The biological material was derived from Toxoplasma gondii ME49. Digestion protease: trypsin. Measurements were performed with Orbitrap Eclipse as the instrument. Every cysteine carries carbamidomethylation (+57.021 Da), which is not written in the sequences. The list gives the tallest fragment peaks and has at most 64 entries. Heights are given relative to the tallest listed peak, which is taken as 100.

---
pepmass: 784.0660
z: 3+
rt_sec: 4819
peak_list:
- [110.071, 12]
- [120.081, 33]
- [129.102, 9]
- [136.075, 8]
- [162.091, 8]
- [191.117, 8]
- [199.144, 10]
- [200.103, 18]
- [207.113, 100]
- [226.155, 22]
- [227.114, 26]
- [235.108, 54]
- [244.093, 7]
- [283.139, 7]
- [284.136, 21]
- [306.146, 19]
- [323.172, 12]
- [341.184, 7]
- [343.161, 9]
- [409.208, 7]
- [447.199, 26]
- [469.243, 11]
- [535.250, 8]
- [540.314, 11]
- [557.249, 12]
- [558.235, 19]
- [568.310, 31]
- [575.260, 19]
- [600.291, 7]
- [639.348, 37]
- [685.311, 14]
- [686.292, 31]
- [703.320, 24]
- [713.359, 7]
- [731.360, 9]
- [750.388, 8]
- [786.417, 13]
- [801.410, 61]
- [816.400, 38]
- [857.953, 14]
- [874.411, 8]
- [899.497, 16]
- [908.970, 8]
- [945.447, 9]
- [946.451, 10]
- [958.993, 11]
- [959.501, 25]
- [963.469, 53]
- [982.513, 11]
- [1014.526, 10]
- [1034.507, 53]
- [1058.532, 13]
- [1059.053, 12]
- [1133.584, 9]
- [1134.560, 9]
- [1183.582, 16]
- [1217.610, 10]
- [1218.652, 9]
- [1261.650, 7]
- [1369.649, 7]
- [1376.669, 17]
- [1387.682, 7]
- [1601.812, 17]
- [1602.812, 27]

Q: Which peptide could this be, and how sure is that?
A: SFAQTTLPKDQVAFLQQYGHA
Estimated probability: 99%

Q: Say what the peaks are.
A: imm(H) (110.071), imm(F) (120.081), imm(Y) (136.075), AQ internal (200.103), a2 (207.113), PK internal (226.155), y2 (227.114), b2 (235.108), DQ internal (244.093), y3 (284.136), b3 (306.146), PKD internal (341.184), DQV internal (343.161), y4 (447.199), PKDQ internal (469.243), b5 (535.250), y5-NH3 (558.235), PKDQV internal (568.310), y5 (575.260), PKDQVA internal (639.348), y6-NH3 (686.292), y6 (703.320), b7-H2O (731.360), y14^2 (801.410), y7 (816.400), y15^2 (857.953), y8-NH3 (946.451), y17^2 (958.993), y17^2 iso1 (959.501), y8 (963.469), y18-NH3^2 (1014.526), y9 (1034.507), y19^2 (1058.532), y10 (1133.584), b11 (1217.610), y11 (1261.650), y12 (1376.669), y14 (1601.812), y14 iso1 (1602.812)